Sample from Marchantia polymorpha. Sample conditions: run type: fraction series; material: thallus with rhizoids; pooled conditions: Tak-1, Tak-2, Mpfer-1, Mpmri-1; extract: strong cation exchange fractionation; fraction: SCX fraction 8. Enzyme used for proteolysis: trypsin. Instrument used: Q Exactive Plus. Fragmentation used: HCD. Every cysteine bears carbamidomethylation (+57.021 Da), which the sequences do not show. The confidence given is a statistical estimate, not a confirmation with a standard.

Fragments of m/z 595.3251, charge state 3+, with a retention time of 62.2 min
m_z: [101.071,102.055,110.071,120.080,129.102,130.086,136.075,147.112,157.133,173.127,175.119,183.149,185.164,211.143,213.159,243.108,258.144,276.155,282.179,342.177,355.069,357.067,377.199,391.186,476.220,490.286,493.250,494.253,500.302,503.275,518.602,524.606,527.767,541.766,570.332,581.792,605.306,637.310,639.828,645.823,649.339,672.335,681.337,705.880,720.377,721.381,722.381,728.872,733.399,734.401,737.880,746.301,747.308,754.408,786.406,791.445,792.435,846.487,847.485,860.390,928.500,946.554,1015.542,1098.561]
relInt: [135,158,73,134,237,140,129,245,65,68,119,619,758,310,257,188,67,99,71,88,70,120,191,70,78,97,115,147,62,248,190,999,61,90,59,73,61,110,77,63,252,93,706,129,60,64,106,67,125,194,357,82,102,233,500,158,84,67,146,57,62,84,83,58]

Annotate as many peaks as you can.
147.112 y1 +K, 276.155 y2 +E, 377.199 y3 +T, 490.286 y4 +L, 791.445 y7 +STI, 928.500 y8 +H, 1015.542 y9 +S, 581.792 y10(2+) +M[Oxidation], 645.823 y11(2+) +Q, 681.337 y12(2+) +A, 737.880 y13(2+) +L, 786.406 y14(2+) +P, 524.606 y14(3+), 213.159 b2 +LV, 129.102 y1-18, 130.086 y1-17, 258.144 y2-18, 637.310 y11-17(2+), 649.339 y12-64(2+), 672.335 y12-18(2+), 705.880 y13-64(2+), 728.872 y13-18(2+), 754.408 y14-64(2+), 185.164 a2, 282.179 internal PLA, 101.071 imm(Q), 102.055 imm(E), 110.071 imm(H)

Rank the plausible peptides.
LVPLAQM[Oxidation]SHSTILTEK (high, 99%)